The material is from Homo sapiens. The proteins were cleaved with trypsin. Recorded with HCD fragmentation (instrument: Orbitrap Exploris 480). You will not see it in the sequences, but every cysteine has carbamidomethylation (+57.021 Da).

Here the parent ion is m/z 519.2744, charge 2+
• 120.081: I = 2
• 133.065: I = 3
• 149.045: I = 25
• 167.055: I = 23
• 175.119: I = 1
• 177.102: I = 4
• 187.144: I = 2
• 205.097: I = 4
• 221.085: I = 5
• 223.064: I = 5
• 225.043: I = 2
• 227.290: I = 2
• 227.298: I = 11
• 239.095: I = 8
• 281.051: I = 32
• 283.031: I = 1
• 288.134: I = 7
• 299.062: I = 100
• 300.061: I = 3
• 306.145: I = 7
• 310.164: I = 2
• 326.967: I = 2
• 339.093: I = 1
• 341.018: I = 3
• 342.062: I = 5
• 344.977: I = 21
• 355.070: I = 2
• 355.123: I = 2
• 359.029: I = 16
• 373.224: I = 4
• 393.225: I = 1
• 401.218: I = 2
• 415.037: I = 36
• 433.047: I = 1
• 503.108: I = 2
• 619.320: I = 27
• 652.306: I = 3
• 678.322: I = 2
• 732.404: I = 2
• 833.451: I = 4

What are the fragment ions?
y_1 175.119
y_3 393.225
y_5 619.320
y_5++ 310.164
y_6 732.404
y_7 833.451
b_2 205.097
b_3 306.145
b_3-H2O 288.134
b_4-H2O 401.218
a_2 177.102
immonium F 120.081

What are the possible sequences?
- GFTIPEAFR - 0.99

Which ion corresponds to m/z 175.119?
Peak at m/z 175.119, assigned y_1: the last residue (R), charge 1+.

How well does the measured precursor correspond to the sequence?
With a calculated m/z of 519.2744, the error comes to +0.1 ppm.